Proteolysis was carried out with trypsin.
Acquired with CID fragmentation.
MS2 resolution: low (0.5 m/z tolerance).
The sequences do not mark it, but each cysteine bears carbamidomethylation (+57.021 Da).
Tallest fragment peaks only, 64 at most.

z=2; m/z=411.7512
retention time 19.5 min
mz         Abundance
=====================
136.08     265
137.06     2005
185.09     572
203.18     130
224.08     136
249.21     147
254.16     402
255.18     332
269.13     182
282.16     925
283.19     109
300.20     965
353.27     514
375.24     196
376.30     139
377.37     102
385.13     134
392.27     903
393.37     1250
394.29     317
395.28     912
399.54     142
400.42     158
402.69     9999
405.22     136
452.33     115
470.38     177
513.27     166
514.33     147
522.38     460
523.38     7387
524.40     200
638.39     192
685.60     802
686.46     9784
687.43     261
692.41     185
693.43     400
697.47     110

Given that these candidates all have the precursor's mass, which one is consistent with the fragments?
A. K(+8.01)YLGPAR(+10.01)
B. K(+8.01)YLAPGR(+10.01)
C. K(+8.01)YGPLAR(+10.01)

Choice A (K(+8.01)YLGPAR(+10.01)). Matched b and y ion counts: 7 for A, 5 for B and 5 for C.

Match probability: 0.98
Marked peaks: 185.09 [y1]; 353.27 [y3]; 523.38 [y5]; 686.46 [y6]; 300.20 [b2]; 392.27 [y4-H2O]; 282.16 [b2-H2O]; 395.28 [b3-H2O]; 402.69 [prec-H2O(2+)]; 136.08 [immonium Y]; 524.40 [y5 M+1]; 687.43 [y6 M+1]